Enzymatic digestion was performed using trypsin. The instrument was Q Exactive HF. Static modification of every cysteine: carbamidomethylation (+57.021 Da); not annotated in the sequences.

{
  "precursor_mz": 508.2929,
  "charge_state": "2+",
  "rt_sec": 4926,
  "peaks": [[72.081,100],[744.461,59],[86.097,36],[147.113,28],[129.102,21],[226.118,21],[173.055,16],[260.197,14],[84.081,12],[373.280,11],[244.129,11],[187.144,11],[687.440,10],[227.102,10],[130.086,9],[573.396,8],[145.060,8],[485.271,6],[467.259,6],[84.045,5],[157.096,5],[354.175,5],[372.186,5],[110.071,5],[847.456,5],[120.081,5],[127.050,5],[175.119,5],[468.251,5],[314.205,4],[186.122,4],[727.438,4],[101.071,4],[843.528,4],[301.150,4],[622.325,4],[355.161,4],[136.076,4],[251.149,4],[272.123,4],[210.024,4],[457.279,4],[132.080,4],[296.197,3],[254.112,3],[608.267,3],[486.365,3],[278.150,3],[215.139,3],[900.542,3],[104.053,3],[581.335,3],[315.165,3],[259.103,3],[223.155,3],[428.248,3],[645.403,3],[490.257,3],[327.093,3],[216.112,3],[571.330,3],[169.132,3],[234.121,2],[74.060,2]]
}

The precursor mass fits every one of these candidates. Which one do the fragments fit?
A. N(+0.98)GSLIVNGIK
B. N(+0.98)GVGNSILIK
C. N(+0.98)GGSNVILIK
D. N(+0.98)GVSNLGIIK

B: N(+0.98)GVGNSILIK. Matched b and y ions per candidate: 5 for A, 11 for B, 7 for C and 8 for D.

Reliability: near certain
Marked peaks:
mz,ion
72.081,imm V
84.081,imm K-17
86.097,imm L/I
129.102,y(1)-18
130.086,y(1)-17
145.060,a(2)
147.113,y(1)
157.096,int(GV)
173.055,b(2)
244.129,a(3)
254.112,b(3)-18
259.103,int(GNS)
260.197,y(2)
272.123,b(3)
296.197,int(SIL-18)
314.205,int(SIL)
315.165,int(NSI)
372.186,int(GNSI)
373.280,y(3)
428.248,int(NSIL)
486.365,y(4)
573.396,y(5)
687.440,y(6)
727.438,y(7)-17
744.461,y(7)
843.528,y(8)
900.542,y(9)